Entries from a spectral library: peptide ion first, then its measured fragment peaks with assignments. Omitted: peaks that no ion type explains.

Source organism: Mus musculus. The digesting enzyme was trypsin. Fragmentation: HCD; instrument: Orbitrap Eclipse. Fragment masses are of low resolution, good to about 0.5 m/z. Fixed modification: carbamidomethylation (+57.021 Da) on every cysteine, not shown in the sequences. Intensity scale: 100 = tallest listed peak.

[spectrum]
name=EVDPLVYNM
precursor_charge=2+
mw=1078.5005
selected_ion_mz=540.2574
# Product m/z	norm. int.	assignment
201.12	39	a2
211.18	69	b2-H2O
229.13	27	b2
264.18	59	y2
316.15	25	a3
326.13	52	b3-H2O
344.14	22	b3
423.24	64	b4-H2O
427.18	43	y3
441.21	43	b4
536.28	55	b5-H2O
653.36	100	b6
736.39	23	y6
930.49	12	b8
ID confidence: secure

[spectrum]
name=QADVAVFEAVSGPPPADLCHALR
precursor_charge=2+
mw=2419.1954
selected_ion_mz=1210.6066
# Product m/z	norm. int.	assignment
297.14	26	b3-H2O
315.26	67	b3
359.24	68	y3
467.26	32	b5-H2O
485.13	61	b5
496.24	38	y4
652.37	26	y12^2+
714.23	32	b7-NH3
769.35	100	y6
860.43	53	b8
931.57	60	b9
955.59	33	y8
1030.51	32	b10
1052.38	38	y9
ID confidence: secure

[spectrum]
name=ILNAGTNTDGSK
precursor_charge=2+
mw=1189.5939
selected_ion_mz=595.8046
# Product m/z	norm. int.	assignment
199.19	55	a2
227.23	27	b2
291.20	7	y3
341.23	15	b3
384.25	2	a4
406.15	5	y4
412.34	3	b4
413.21	1	b4 iso1
507.25	7	y5
586.82	4	parent-H2O^2+
621.28	7	y6
722.26	10	y7
761.26	5	y8-H2O
779.43	53	y8
850.39	37	y9
946.45	9	y10-H2O
947.39	11	y10-NH3
948.27	2	y10-NH3 iso1
964.44	100	y10
965.41	7	y10 iso1
1060.57	6	y11-NH3
ID confidence: secure

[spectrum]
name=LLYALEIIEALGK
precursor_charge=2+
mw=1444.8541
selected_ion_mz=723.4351
# Product m/z	norm. int.	assignment
199.22	100	a2
204.05	25	y2
227.20	85	b2
299.21	19	y3-H2O
388.30	20	y4
390.28	40	b3
461.28	34	b4
517.15	25	y5
630.34	33	y6
703.34	27	b6
743.56	65	y7
872.44	100	y8
985.65	84	y9
1056.64	89	y10
ID confidence: secure